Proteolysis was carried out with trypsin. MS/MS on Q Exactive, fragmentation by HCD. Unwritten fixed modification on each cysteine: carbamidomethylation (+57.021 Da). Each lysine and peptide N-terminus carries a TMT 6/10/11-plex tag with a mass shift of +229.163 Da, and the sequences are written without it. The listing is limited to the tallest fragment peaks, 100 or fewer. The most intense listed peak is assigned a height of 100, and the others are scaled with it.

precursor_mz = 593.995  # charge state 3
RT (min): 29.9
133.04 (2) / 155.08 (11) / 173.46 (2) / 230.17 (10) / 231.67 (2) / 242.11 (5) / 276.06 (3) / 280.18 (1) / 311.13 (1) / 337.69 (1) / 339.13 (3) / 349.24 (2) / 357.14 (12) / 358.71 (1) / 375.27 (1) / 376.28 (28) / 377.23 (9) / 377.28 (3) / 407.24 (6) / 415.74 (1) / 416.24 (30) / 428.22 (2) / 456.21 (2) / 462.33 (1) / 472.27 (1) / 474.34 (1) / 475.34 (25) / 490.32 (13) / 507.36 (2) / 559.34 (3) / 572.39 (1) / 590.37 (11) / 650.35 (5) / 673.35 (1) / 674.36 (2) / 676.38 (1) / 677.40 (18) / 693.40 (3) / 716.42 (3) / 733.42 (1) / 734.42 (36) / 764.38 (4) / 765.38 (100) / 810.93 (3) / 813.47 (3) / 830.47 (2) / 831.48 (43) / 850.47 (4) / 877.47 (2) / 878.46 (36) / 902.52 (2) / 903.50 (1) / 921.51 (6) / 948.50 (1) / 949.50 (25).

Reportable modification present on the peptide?
Nope.

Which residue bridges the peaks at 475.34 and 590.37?
The observed gap, 115.03, agrees with the residue mass of aspartate (D), 115.03.

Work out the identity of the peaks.
133.04 is imm. C(cam), 155.08 is int. PG, 230.17 is tag ion, 242.11 is int. PGS, 276.06 is int. CD, 349.24 is a1, 357.14 is int. PGSD, 358.71 is y5-18^2, 376.28 is y1, 377.23 is b1, 407.24 is y6-18^2, 416.24 is y6^2, 456.21 is int. PGSDV, 462.33 is a2, 475.34 is y2, 490.32 is b2, 590.37 is y3, 650.35 is b3, 677.40 is y4, 716.42 is y5-18, 734.42 is y5, 765.38 is b4, 813.47 is y6-18, 831.48 is y6, 850.47 is a5, 878.46 is b5, 902.52 is y7, 921.51 is a6, 949.50 is b6

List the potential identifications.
{"FLCDLAPGSDVK": "secure"}

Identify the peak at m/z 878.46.
mz=878.46; ion=b5; description=the first 5 residues (FLCDL), charge 1+

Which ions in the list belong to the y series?
y1, y2, y3, y4, y5, y6 and y7.

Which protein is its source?
Ferredoxin--NADP reductase, leaf isozyme 2, chloroplastic (LFNR2, Q8W493), residues 190 to 201; the same sequence is also encoded elsewhere (other genes: 2).

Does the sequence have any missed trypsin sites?
Zero missed sites.